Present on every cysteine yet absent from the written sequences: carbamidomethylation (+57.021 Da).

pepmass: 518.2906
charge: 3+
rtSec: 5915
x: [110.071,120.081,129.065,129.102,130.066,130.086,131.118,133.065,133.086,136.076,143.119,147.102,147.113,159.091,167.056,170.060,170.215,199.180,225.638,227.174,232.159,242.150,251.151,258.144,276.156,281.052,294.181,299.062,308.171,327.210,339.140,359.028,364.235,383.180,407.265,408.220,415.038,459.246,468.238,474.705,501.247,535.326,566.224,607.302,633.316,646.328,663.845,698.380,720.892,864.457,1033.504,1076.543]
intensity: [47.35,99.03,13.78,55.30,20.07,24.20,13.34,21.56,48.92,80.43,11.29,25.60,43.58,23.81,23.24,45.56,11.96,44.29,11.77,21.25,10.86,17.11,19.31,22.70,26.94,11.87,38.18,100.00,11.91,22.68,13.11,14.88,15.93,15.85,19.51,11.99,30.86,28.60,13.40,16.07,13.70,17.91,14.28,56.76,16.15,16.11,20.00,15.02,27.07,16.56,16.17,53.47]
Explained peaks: 147.113 [y1 +K] | 294.181 [y2 +F] | 407.265 [y3 +L] | 535.326 [y4 +Q] | 698.380 [y5 +Y] | 1076.543 [y9] | 607.302 [y10 2+ +H] | 663.845 [y11 2+ +L] | 227.174 [b2 +IL] | 129.102 [y1-H2O] | 130.086 [y1-NH3] | 199.180 [a2] | 242.150 [internal-QL] | 251.151 [internal-LH] | 308.171 [internal-LHG] | 364.235 [internal-LLH] | 110.071 [Imm-H] | 120.081 [Imm-F] | 136.076 [Imm-Y]
Best match: ILLHGFSSYQLFK
Reliability: near certain
PTMs: none; Formula: C76H113N17O18; Error: +3.2 ppm; Share of listed intensity explained: 49%; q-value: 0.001; Protein: U3 small nucleolar RNA-associated protein 22 (UTP22, P53254); Protein positions: 411-423; Order taken from the database: G5-S8

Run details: This sample is of Saccharomyces cerevisiae origin. Experimental condition: treatment: anti-FLAG pull-down (bait Xrn1-FLAG); extract: SDS-PAGE in-gel tryptic digest. Digested with trypsin. Acquisition: HCD on Q Exactive.